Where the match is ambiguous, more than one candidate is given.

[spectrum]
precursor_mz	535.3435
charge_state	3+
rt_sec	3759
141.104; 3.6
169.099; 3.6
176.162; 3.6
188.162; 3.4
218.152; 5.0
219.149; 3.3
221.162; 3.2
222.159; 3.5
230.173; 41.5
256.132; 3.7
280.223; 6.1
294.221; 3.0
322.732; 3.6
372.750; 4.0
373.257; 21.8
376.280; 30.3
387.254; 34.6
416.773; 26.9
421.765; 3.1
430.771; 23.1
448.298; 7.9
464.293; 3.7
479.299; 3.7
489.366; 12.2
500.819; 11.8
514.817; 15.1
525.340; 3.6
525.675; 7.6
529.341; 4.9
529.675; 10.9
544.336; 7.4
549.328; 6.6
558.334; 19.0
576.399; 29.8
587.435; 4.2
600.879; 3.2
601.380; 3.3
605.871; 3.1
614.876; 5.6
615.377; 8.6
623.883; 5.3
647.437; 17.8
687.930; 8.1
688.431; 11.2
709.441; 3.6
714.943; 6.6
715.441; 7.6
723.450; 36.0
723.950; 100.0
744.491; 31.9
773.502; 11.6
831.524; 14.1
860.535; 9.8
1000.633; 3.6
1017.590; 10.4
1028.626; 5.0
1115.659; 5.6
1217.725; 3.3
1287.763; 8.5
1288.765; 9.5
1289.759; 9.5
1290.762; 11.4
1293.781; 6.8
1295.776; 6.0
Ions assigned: 376.280 y1; 489.366 y2; 576.399 y3; 647.437 y4; 744.491 y5; 372.750 y5(2+); 831.524 y6; 1017.590 y8; 587.435 b1; 294.221 b1(2+); 322.732 b2(2+); 773.502 b3; 387.254 b3(2+); 860.535 b4; 430.771 b4(2+); 479.299 b5(2+); 1028.626 b6; 514.817 b6(2+); 1115.659 b7; 558.334 b7(2+); 614.876 b8(2+); 421.765 b4-18(2+); 549.328 b7-18(2+); 605.871 b8-18(2+); 1000.633 a6; 529.341 precursor-18(3+); 141.104 int PA-28; 169.099 int PA; 256.132 int SPA; 230.173 whole tag
ID: (+229.16)-K(+229.16)GESPASLK(+229.16) (0.99)
Monoisotopic mass: 1602.9913 Da | Error: +10.8 ppm | Explained intensity: 49% | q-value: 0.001 | Taxon: Desulfitobacterium hafniense | Residues the ladder does not order: none

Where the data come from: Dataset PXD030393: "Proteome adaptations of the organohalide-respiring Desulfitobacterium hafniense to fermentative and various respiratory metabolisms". The sample analysed here came from Desulfitobacterium hafniense DCB-2. Conditions of this sample: strain: DCB-2; material: cells; extract: OFF-Gel peptide fraction; fraction: 11. The protease used was trypsin. The measurements used Orbitrap Fusion Lumos as the mass spectrometer and HCD for fragmentation.